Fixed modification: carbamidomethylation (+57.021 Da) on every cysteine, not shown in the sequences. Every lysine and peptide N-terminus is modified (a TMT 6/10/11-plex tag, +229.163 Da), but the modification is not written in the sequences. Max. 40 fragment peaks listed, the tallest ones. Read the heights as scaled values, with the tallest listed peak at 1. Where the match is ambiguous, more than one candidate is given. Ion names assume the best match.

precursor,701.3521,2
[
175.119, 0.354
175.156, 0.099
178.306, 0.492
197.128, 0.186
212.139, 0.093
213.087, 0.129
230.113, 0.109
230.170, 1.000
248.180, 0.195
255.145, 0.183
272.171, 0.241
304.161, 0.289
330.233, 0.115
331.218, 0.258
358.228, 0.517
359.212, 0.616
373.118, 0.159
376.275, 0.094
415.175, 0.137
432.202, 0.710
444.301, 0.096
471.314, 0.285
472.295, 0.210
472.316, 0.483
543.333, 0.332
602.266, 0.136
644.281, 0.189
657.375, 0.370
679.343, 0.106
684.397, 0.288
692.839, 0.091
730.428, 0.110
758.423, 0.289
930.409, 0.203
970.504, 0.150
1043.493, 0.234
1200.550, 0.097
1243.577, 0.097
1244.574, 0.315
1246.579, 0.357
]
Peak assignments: cleaved tag 230.170, y3 432.202, b1 359.212, b4 657.375, y1 175.119, b3 543.333, b5 758.423, a1 331.218, y2 272.171, y9 1043.493, b2 472.295, y8 930.409, y5 644.281, y2-NH3 255.145, int PDC 373.118, b7 970.504, y3-NH3 415.175, int PD 213.087, a5 730.428, a2 444.301, precursor-NH3++ 692.839
First choice: ELANTPDCPR
Conf.: almost certain
Mods: only the fixed ones; Formula: C55[13C]4H97N16[15N]O20S; Precursor mass error: -1.8 ppm; Explained intensity: 58%; Bonds covered: 8 of 9; Stretches of unproven order: P6-D7

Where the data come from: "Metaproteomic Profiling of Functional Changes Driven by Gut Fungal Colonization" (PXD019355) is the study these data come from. The sample is from Mus musculus. Conditions of this sample: material: jejunal tissue. Protein cleavage by trypsin. The fragmentation method was HCD, and the measurements were made on Orbitrap Fusion Lumos.